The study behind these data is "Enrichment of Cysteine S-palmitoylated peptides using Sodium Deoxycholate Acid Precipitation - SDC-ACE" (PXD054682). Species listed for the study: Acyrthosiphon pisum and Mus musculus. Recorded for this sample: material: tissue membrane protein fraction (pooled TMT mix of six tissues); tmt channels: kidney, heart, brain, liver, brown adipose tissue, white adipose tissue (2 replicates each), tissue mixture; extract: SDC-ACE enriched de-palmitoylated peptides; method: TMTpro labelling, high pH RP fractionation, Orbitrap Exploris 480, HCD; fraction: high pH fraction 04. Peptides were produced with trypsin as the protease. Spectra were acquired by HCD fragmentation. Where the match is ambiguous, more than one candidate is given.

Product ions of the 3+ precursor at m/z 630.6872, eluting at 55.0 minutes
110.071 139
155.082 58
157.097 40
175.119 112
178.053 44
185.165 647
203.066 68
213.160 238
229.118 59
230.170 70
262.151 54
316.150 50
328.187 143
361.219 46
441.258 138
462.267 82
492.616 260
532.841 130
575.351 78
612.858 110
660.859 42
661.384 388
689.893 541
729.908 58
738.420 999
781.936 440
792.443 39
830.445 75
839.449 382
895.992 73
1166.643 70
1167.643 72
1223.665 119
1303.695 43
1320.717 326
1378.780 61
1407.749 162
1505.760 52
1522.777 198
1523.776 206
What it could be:
1. VLDSPGPC(cam)GK(tmtpro)LTVSR: confident, 99%
Mods: carbamidomethylation on C8 and a TMTpro tag on K10 | Molecular formula: C75[13C]7H141N21[15N]2O25S | Theoretical neutral mass: 1889.0365 Da | Mass error: +1.7 ppm | Bond coverage: 13 of 14 | Protein match: Titin (Ttn, A2ASS6) | Residues: 30926-30940 | Taxon: Mus musculus | Measured neutral mass: 1889.040 Da | Residues whose order the peaks leave open: G9-K10
Annotation:
110.071 139 unknown
155.082 58 PG internal
157.097 40 unknown
175.119 112 y1
178.053 44 unknown
185.165 647 a2
203.066 68 DS internal
213.160 238 b2
229.118 59 LD internal
230.170 70 unknown
262.151 54 y2
316.150 50 LDS internal
328.187 143 b3
361.219 46 y3
441.258 138 unknown
462.267 82 y4
492.616 260 unknown
532.841 130 y7^2
575.351 78 y5
612.858 110 y8^2
660.859 42 unknown
661.384 388 y9^2
689.893 541 y10^2
729.908 58 y11-17^2
738.420 999 y11^2
781.936 440 y12^2
792.443 39 unknown
830.445 75 y13-18^2
839.449 382 y13^2
895.992 73 y14^2
1166.643 70 unknown
1167.643 72 unknown
1223.665 119 unknown
1303.695 43 unknown
1320.717 326 unknown
1378.780 61 y10
1407.749 162 unknown
1505.760 52 unknown
1522.777 198 unknown
1523.776 206 unknown